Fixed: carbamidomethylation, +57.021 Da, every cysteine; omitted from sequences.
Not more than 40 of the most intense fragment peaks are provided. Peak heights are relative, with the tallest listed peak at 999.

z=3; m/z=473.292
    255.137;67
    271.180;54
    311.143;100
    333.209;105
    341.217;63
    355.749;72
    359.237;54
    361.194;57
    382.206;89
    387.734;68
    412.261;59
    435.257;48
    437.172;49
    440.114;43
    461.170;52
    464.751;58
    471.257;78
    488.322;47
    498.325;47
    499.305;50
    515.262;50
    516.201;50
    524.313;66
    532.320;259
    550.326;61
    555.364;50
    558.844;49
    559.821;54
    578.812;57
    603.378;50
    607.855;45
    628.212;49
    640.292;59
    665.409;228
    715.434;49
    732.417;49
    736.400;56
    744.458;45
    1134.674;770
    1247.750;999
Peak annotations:
| m/z | ion |
|---|---|
| 1247.750 | y11 |
| 1134.674 | y10 |
| 532.320 | y9^2 |
| 665.409 | y6 |
| 333.209 | y6^2 |
Plausible peptides:
  AVIAIERPAPKPR: 90%
Mods: none; Chemical formula: C64H112N20O16; Calculated mass: 1416.8565 Da; Matched intensity: 54%; Backbone bonds with an ion: 4 of 12; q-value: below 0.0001; Measured neutral mass: 1416.854 Da

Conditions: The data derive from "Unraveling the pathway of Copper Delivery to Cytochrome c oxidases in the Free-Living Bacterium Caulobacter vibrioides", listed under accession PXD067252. Sample species: Caulobacter vibrioides NA1000. Recorded for this sample: strain: NA1000; material: whole cells. Enzymatic digestion was performed using trypsin. What were the spectra measured on? timsTOF Pro.